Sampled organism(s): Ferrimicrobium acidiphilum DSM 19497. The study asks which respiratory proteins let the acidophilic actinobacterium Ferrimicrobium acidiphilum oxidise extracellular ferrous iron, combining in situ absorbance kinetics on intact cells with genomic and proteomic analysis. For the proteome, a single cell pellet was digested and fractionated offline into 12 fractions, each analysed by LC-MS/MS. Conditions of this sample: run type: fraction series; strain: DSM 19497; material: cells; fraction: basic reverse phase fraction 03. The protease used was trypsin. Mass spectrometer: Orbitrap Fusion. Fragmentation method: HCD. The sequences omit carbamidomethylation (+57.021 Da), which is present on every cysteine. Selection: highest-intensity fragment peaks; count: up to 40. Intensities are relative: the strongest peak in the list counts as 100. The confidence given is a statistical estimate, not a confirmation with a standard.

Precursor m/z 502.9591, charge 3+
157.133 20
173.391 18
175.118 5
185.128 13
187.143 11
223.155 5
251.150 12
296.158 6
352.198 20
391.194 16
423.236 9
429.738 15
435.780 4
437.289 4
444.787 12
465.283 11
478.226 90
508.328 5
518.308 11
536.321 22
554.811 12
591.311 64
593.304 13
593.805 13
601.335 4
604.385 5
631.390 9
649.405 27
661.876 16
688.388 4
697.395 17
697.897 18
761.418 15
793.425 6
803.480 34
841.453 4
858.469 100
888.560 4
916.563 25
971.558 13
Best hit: LATIHLPGILSSQ[Deamidated]R
Probability correct: 98%
Elemental formula: C67H115N19O20
Calculated mass: 1505.8566 Da
Mass error: -0.7 ppm
Bond coverage: 11 of 13
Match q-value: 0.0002
Species: Ferrimicrobium acidiphilum
Neutral mass: 1505.855 Da
Order taken from the database: T3-I4, S12-Q13
Fragment ions: 858.469 (y8), 478.226 (y4), 591.311 (y5), 803.480 (b8), 649.405 (b6), 916.563 (b9), 536.321 (b5), 157.133 (a2), 352.198 (internal-TIH), 697.897 (y13++ iso1), 697.395 (y13++), 661.876 (y12++), 391.194 (y3), 761.418 (y7), 429.738 (y8++), 185.128 (b2), 971.558 (y9), 251.150 (internal-IH), 554.811 (y10++), 518.308 (b5-H2O), 465.283 (internal-TIHL), 631.390 (b6-H2O), 423.236 (internal-ATIH), 296.158 (y5++), 175.118 (y1), 508.328 (a5), 223.155 (internal-IH-CO), 688.388 (y13-H2O++)